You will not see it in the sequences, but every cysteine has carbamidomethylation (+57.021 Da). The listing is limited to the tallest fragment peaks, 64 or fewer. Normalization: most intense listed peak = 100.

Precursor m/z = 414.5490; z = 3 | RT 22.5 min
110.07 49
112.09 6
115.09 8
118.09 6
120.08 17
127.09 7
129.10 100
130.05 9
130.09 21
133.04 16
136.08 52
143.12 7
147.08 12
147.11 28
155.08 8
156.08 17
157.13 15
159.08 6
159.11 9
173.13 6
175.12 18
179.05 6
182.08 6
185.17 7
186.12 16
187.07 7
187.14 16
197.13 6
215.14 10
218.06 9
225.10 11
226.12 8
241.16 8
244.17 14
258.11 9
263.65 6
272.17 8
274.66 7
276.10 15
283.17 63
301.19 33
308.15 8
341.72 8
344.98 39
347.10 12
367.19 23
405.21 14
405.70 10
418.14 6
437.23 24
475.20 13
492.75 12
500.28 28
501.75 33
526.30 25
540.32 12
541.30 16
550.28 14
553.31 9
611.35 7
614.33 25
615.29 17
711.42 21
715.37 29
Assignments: 147.11 y1; 301.19 y3; 526.30 y5; 263.65 y5++; 711.42 y7; 541.30 y11++; 218.06 b2; 347.10 b3; 418.14 b4; 129.10 y1-H2O; 130.09 y1-NH3; 186.12 y2-H2O; 133.04 a1
Potential peptides:
1) CGEAIGKPQPGK	99%
PTMs: only the fixed ones
Mass error: +1.4 ppm
Explained intensity: 29%
Bond coverage: 8 of 11
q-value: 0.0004
Specificity: one end was not made by the enzyme

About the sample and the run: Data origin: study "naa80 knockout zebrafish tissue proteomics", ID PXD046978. Organism of origin: Danio rerio. Zebrafish carrying CRISPR knockout alleles of naa80, the actin N-terminal acetyltransferase, were used to test whether Naa80 acetylates actins in vivo. Skeletal muscle, heart and gut from wild-type, heterozygous and homozygous (two allele) adult fish were analysed by shotgun proteomics to read actin N-terminal acetylation status. Sample conditions: material: gut; genotype: wild type. Proteins were digested with trypsin. Which instrument and fragmentation? Orbitrap Exploris 480 and HCD.